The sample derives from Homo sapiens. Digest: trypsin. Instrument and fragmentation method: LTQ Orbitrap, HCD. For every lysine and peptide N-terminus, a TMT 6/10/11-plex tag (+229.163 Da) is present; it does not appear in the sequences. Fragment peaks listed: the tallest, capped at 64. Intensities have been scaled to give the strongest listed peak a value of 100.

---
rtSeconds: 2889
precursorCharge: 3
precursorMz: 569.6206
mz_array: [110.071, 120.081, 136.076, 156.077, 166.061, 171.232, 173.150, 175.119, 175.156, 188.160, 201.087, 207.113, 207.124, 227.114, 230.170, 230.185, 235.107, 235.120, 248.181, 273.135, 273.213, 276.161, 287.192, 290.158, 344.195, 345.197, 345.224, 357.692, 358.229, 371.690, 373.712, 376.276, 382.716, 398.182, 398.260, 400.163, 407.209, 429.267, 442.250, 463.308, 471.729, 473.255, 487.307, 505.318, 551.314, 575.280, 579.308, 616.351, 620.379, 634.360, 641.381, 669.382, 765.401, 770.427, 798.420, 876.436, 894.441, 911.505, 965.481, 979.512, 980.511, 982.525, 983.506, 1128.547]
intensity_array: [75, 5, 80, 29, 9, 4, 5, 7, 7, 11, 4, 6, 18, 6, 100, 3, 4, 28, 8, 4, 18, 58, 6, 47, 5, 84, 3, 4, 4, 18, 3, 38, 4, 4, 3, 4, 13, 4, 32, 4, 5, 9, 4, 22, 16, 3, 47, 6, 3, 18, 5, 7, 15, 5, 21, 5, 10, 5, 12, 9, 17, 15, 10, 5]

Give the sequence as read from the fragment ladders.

Precursor record: m/z 569.6206 | charge 3+ | neutral mass 1705.840 Da.

y ions read from the C-terminal end; the starting point is water plus a proton (19.018):
y1 376.276: +357.258 = K(+229.16)
y2 505.318: +129.042 = E
y3 634.360: +129.042 = E
y4 765.401: +131.041 = M
y5 894.441: +129.040 = E
y6 965.481: +71.040 = A
y7 1128.547: +163.066 = Y
Taking the last y ion from MH+ leaves 578.30 = tentatively W + Y, after taking off the terminal +229.16, order unknown

Beginning at a proton (1.007), read the b ions from the N-terminus:
b1 345.197: +344.190 = D with the terminal +229.16
b2 442.250: +97.053 = P
b3 579.308: +137.058 = H

The assignment is DPHYAEMEEK, and calculation gives its mass as 1705.839 Da.

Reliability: confident, 99%
Assignments:
- 110.071: imm H
- 136.076: imm Y
- 201.087: internal-AE
- 207.113: internal-YA-CO
- 207.124: internal-PH-CO
- 230.170: tag ion
- 235.107: internal-YA
- 235.120: internal-PH
- 290.158: b_3++
- 345.197: b_1
- 371.690: b_4++
- 376.276: y_1
- 398.182: internal-PHY
- 407.209: b_5++
- 442.250: b_2
- 471.729: b_6++
- 487.307: y_2-H2O
- 505.318: y_2
- 551.314: a_3
- 579.308: b_3
- 616.351: y_3-H2O
- 634.360: y_3
- 765.401: y_4
- 876.436: y_5-H2O
- 894.441: y_5
- 965.481: y_6
- 1128.547: y_7